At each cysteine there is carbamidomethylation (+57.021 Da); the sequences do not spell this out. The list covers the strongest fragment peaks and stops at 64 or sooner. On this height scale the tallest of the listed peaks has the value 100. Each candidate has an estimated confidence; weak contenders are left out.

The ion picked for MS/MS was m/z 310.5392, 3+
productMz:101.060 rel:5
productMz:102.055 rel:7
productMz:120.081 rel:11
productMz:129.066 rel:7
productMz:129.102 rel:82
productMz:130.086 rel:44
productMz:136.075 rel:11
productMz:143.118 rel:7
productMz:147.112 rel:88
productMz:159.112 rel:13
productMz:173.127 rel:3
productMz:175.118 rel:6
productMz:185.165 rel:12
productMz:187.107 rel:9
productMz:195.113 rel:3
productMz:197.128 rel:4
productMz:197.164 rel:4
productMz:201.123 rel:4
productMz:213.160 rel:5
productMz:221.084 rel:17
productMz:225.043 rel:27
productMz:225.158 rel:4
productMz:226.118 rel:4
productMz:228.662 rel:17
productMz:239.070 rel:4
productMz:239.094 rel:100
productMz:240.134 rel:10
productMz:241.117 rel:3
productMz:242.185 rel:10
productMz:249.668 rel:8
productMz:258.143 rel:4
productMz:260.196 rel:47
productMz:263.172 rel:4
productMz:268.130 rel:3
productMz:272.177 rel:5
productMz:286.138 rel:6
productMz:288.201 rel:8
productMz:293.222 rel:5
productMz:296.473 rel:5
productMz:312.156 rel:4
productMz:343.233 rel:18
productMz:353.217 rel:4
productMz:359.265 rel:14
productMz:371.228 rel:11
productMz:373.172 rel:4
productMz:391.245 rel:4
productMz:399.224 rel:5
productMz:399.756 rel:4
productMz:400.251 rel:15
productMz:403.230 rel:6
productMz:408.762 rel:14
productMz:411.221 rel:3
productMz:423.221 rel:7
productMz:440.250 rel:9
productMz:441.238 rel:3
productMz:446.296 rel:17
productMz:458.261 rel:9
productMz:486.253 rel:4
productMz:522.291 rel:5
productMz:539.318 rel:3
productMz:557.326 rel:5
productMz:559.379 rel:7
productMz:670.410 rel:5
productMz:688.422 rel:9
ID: IKELSVIK (prob. 0.99)
Formula: C43H80N10O12
Source protein: RRM domain-containing protein (AXG93_961s1360, A0A176VRX0)
Fragment assignments:
productMz:101.060 rel:5 id:unassigned
productMz:102.055 rel:7 id:immonium E
productMz:120.081 rel:11 id:unassigned
productMz:129.066 rel:7 id:unassigned
productMz:129.102 rel:82 id:y1-H2O
productMz:130.086 rel:44 id:y1-NH3
productMz:136.075 rel:11 id:unassigned
productMz:143.118 rel:7 id:unassigned
productMz:147.112 rel:88 id:y1
productMz:159.112 rel:13 id:unassigned
productMz:173.127 rel:3 id:unassigned
productMz:175.118 rel:6 id:unassigned
productMz:185.165 rel:12 id:unassigned
productMz:187.107 rel:9 id:unassigned
productMz:195.113 rel:3 id:unassigned
productMz:197.128 rel:4 id:unassigned
productMz:197.164 rel:4 id:unassigned
productMz:201.123 rel:4 id:unassigned
productMz:213.160 rel:5 id:unassigned
productMz:221.084 rel:17 id:unassigned
productMz:225.043 rel:27 id:unassigned
productMz:225.158 rel:4 id:b2-NH3
productMz:226.118 rel:4 id:unassigned
productMz:228.662 rel:17 id:unassigned
productMz:239.070 rel:4 id:unassigned
productMz:239.094 rel:100 id:unassigned
productMz:240.134 rel:10 id:unassigned
productMz:241.117 rel:3 id:unassigned
productMz:242.185 rel:10 id:b2
productMz:249.668 rel:8 id:unassigned
productMz:258.143 rel:4 id:unassigned
productMz:260.196 rel:47 id:y2
productMz:263.172 rel:4 id:unassigned
productMz:268.130 rel:3 id:unassigned
productMz:272.177 rel:5 id:unassigned
productMz:286.138 rel:6 id:unassigned
productMz:288.201 rel:8 id:unassigned
productMz:293.222 rel:5 id:unassigned
productMz:296.473 rel:5 id:unassigned
productMz:312.156 rel:4 id:unassigned
productMz:343.233 rel:18 id:a3
productMz:353.217 rel:4 id:b3-H2O
productMz:359.265 rel:14 id:y3
productMz:371.228 rel:11 id:b3
productMz:373.172 rel:4 id:unassigned
productMz:391.245 rel:4 id:unassigned
productMz:399.224 rel:5 id:unassigned
productMz:399.756 rel:4 id:y7-H2O++
productMz:400.251 rel:15 id:y7-NH3++
productMz:403.230 rel:6 id:unassigned
productMz:408.762 rel:14 id:y7++
productMz:411.221 rel:3 id:unassigned
productMz:423.221 rel:7 id:unassigned
productMz:440.250 rel:9 id:unassigned
productMz:441.238 rel:3 id:unassigned
productMz:446.296 rel:17 id:y4
productMz:458.261 rel:9 id:internal-KELS
productMz:486.253 rel:4 id:unassigned
productMz:522.291 rel:5 id:unassigned
productMz:539.318 rel:3 id:unassigned
productMz:557.326 rel:5 id:unassigned
productMz:559.379 rel:7 id:y5
productMz:670.410 rel:5 id:b6
productMz:688.422 rel:9 id:y6

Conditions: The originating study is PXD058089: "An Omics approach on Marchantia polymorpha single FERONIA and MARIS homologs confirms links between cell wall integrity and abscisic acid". The origin of the sample is Marchantia polymorpha. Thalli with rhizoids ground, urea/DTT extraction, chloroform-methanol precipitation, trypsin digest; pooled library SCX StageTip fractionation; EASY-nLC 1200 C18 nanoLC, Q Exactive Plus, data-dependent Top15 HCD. Conditions of this sample: run type: fraction series; material: thallus with rhizoids; pooled conditions: Tak-1, Tak-2, Mpfer-1, Mpmri-1; extract: strong cation exchange fractionation; fraction: SCX fraction 8. Protease: trypsin. The spectra come from Q Exactive Plus, and fragmentation was by HCD.